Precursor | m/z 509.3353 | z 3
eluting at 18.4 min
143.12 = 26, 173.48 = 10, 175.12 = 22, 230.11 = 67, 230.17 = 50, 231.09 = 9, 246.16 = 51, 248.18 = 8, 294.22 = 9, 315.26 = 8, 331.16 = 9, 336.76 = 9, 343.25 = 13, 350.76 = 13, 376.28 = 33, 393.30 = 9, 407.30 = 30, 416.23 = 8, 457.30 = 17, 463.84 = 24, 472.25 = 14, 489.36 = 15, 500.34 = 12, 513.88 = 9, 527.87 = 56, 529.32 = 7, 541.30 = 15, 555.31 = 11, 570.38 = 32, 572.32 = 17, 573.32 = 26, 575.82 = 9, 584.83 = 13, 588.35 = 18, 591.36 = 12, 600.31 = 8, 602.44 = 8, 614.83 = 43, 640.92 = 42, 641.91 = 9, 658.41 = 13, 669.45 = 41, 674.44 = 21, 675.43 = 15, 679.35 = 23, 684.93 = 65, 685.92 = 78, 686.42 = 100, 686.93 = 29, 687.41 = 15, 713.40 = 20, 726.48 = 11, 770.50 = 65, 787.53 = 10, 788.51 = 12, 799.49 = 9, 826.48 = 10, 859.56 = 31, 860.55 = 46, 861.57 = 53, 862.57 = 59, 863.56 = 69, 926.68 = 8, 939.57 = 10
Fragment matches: b5^2 at 527.87; y2 at 246.16; cleaved tag at 230.17; b7^2 at 640.92; b3^2 at 407.30; b4^2 at 463.84; y1 at 175.12; y6 at 713.40; y4 at 472.25; b2^2 at 350.76; y8 at 939.57; y7 at 826.48; b1^2 at 294.22; y5 at 600.31; b4 at 926.68
First choice: (tmt)-K(tmt)LLIQPEAR (99%)
Modified residues: a TMT 6/10/11-plex tag on the N-terminus and a TMT 6/10/11-plex tag on K1
Chemical formula: C64[13C]8H126N16[15N]2O17
Theoretical neutral mass: 1524.9757 Da
Precursor mass error: +5.5 ppm
Backbone bonds with an ion: 7 of 8
Precursor neutral mass: 1524.984 Da

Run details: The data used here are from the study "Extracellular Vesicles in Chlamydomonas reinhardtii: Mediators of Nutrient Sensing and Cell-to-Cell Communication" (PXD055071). This sample is of Chlamydomonas reinhardtii origin. Sample conditions: material: extracellular vesicles from culture medium. Enzyme used for proteolysis: trypsin. Peptides were fragmented with HCD and the spectra were recorded on Orbitrap Fusion.